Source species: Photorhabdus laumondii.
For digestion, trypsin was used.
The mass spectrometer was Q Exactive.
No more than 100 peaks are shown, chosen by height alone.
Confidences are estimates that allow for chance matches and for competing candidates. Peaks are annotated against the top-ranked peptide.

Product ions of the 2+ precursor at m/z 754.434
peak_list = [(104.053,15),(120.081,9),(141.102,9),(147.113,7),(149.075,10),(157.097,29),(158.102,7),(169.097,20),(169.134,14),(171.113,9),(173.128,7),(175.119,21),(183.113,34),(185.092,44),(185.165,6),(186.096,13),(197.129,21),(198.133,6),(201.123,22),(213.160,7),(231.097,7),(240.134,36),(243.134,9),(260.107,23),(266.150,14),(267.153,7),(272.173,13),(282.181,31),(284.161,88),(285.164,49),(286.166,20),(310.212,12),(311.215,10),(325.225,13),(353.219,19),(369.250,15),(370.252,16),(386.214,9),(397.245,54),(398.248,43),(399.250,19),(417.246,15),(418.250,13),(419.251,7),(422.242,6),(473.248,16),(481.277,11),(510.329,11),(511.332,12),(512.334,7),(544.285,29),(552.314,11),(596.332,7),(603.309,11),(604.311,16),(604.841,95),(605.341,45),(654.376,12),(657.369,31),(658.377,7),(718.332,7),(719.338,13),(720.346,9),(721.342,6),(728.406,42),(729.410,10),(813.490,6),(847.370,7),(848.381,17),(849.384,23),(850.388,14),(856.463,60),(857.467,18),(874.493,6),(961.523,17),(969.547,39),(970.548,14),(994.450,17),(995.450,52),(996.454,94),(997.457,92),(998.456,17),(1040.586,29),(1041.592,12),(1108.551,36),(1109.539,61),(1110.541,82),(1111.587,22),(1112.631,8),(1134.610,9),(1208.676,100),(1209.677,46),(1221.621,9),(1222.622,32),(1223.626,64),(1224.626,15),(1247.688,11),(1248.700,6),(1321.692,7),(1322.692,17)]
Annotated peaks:
- 175.119: y1
- 272.173: y2
- 386.214: y3
- 473.248: y4
- 544.285: y5
- 657.369: y6
- 728.406: y7
- 856.463: y8
- 969.547: y9
- 1040.586: y10
- 1208.676: y12
- 604.841: y12(2+)
- 654.376: y13(2+)
- 201.123: b2
- 397.245: b4
- 596.332: y12-17(2+)
- 183.113: b2-18
- 282.181: b3-18
- 173.128: a2
- 369.250: a4
- 240.134: internal PAA
- 353.219: internal PAAL
- 481.277: internal PAALQ
- 552.314: internal PAALQA
- 605.341: y12(2+) isotope
- 658.377: y6 isotope
- 729.410: y7 isotope
- 857.467: y8 isotope
- 970.548: y9 isotope
- 1041.592: y10 isotope
- 1209.677: y12 isotope
Peptide matches:
- VTVPAALQALASNPR (secure, 99%)
Modifications: none
Molecular formula: C66H114N20O20
Share of listed intensity explained: 39%
Backbone bonds with an ion: 13 of 14
Protein match: Phosphate acyltransferase (plsX, Q7N383)
Taxon: Photorhabdus laumondii
Order not shown by the fragments: V1-T2